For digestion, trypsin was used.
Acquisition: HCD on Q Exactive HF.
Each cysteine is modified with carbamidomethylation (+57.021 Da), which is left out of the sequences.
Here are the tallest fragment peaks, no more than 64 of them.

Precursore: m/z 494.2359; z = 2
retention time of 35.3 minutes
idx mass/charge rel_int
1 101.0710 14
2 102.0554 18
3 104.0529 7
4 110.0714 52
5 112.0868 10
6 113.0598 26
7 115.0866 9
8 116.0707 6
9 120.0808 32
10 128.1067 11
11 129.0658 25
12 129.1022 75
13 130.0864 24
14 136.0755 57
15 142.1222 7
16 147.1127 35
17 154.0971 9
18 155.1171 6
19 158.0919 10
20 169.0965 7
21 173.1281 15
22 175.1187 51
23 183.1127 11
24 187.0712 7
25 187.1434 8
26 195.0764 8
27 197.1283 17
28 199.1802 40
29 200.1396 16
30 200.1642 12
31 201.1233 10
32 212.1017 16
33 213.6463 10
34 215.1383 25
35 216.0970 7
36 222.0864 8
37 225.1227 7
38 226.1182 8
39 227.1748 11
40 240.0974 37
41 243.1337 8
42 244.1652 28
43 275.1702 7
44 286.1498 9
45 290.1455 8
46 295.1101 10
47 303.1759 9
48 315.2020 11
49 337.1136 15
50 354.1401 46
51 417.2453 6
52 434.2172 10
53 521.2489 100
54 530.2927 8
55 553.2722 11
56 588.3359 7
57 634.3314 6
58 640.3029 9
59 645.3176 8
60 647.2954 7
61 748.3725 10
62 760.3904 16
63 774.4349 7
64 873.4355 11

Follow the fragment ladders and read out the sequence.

Taking the precursor at m/z 494.2359 with its charge of 2+, we get a neutral mass of 986.457 Da.

Series: y; read from: C-terminus; start: water plus a proton (19.018):
y1 175.1187: +156.1009 = R
y2 303.1759: +128.0572 = Q
y3 434.2172: +131.0413 = M
y4 521.2489: +87.0317 = S
y5 634.3314: +113.0825 = L/I
y6 748.3725: +114.0411 = N
Gap between the last y ion and the whole peptide (MH+): 239.09 = residues not identified by this step

With a proton (1.007) as the starting point, the b ladder from the N-terminus reads:
b(n) 240.0974: +239.0901 = residues not identified by this step
b(n) 354.1401: +114.0427 = N

Combined: (239.0901 Da)NLSMQR. These steps give only the mass of each gap. Leu and Ile weigh the same, so both are written L.

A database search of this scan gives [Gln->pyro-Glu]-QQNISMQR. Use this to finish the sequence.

Gap 239.0901 -> [Gln->pyro-Glu]-QQ (239.091)
Total: 986.460 Da calculated, 986.457 Da from the precursor.

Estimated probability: 99%
Marked peaks:
- immonium Q, 101.0710
- immonium M, 104.0529
- immonium R-NH3, 112.0868
- y(1)-NH3, 158.0919
- y(1), 175.1187
- a(2), 212.1017
- b(2)-H2O, 222.0864
- b(2), 240.0974
- y(2)-NH3, 286.1498
- y(2), 303.1759
- b(3)-NH3, 337.1136
- b(3), 354.1401
- y(3), 434.2172
- y(4), 521.2489
- y(5), 634.3314
- y(6), 748.3725